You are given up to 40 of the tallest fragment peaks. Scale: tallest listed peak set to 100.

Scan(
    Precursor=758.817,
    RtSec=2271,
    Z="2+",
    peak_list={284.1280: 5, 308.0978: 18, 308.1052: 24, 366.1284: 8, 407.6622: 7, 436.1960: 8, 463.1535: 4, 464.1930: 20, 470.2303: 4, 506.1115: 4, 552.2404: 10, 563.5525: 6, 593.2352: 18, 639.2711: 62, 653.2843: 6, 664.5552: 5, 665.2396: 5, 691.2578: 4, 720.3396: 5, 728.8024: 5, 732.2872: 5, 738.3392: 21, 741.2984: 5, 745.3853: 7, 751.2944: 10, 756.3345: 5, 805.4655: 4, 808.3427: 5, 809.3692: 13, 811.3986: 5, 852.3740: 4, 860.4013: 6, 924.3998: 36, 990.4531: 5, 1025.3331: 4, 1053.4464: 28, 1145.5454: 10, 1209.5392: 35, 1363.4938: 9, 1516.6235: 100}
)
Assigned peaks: 552.2404 is y4, 639.2711 is y5, 738.3392 is y6, 809.3692 is y7, 924.3998 is y8, 1053.4464 is y9, 1209.5392 is y11, 308.1052 is b2, 464.1930 is b4, 593.2352 is b5, 860.4013 is y8-CH4SO, 436.1960 is a4, 1516.6235 is p
Match: FC[+57.0215]GVEDAVSEM[+15.9949]TR, probability 0.99
Modifications: carbamidomethylation on C2 and oxidation on M11
Molecular formula: C61H97N17O24S2
Bonds covered: 7 of 12
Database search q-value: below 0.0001
Protein: Phosphoserine phosphatase (PSPH, Q2KHU0)
Protein positions: 37-49
Residues the ladder does not order: F1-C2, G3-V4, E10-R13

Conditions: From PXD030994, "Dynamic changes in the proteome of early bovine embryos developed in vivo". Sample species: Bos taurus. Sample conditions: strain: Holstein (donor dams); material: pooled embryos; setting: developed in vivo; time: 8-12 cell stage. Protease: trypsin. For these measurements the instrument was timsTOF Pro.